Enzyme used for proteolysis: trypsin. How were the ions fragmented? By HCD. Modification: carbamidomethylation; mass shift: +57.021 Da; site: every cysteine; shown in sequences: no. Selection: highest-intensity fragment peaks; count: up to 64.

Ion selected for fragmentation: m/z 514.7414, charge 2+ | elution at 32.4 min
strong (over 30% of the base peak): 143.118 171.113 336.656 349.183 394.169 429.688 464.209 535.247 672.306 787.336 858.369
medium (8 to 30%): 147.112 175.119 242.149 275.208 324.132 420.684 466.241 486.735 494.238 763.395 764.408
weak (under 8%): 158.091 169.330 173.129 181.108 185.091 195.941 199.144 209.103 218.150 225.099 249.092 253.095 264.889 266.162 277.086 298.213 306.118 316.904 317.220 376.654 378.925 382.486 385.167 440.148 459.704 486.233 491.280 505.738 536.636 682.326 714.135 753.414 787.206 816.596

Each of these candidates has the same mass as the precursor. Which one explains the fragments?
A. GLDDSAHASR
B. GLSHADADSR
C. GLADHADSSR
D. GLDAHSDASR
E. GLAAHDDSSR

Answer: C
Matched b and y ions by option: 5 for A, 6 for B, 14 for C, 9 for D and 10 for E.

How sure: 0.99
Ions assigned: 175.119 -> y1, 349.183 -> y3, 464.209 -> y4, 535.247 -> y5, 672.306 -> y6, 336.656 -> y6^2+, 787.336 -> y7, 394.169 -> y7^2+, 858.369 -> y8, 429.688 -> y8^2+, 486.233 -> y9^2+, 171.113 -> b2, 242.149 -> b3, 494.238 -> b5, 158.091 -> y1-17, 385.167 -> y7-18^2+, 420.684 -> y8-18^2+, 143.118 -> a2, 466.241 -> a5, 505.738 -> prec-18^2+, 181.108 -> internal HA-28, 209.103 -> internal HA, 225.099 -> internal DH-28, 253.095 -> internal DH, 324.132 -> internal ADH